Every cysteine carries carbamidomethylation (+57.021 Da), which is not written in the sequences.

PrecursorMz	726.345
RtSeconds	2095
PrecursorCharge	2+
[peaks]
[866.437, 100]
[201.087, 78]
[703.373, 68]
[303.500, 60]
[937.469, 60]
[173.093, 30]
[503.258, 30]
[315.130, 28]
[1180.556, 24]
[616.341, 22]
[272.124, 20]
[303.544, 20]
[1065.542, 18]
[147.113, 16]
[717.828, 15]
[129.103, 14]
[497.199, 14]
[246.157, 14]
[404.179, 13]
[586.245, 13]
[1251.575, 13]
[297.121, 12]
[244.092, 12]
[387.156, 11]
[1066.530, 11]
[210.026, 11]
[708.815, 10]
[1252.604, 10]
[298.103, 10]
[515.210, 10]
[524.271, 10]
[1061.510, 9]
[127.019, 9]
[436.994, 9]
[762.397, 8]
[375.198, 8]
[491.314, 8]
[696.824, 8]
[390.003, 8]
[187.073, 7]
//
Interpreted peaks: y(2) +AR at 246.157; y(3) +E at 375.198; y(4) +Q at 503.258; y(5) +I at 616.341; y(6) +S at 703.373; y(7) +Y at 866.437; y(8) +A at 937.469; y(9) +Q at 1065.542; y(10) +D at 1180.556; b(2) +AE at 201.087; b(3) +A at 272.124; b(4) +D at 387.156; b(5) +Q at 515.210; b(6) +A at 586.245; y(9)-H2O++ at 524.271; b(5)-H2O at 497.199; a(2) at 173.093; prec-NH3++ at 717.828; AD internal at 187.073; DQ internal at 244.092; ADQ internal at 315.130
Matches: {"AEADQAYSIQEAR": 0.99}
Mods: none
Monoisotopic mass: 1450.6688 Da
Intensity explained: 70%
Backbone bonds with an ion: 10 of 12
Protein: Flotillin family protein (KB449_15910, A0ABT6TI35)
Position in protein: 269-281
Order taken from the database: A1-E2, A12-R13

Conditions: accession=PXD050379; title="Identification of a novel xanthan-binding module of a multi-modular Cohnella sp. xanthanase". This sample is of Cohnella sp. origin. Experimental condition: strain: 56 VKM B-36720; genome: JAZDQE000000000; material: culture supernatant (secretome); extract: in-gel tryptic digest. Proteins were digested with trypsin. Spectra from Q Exactive HF, fragmentation method HCD.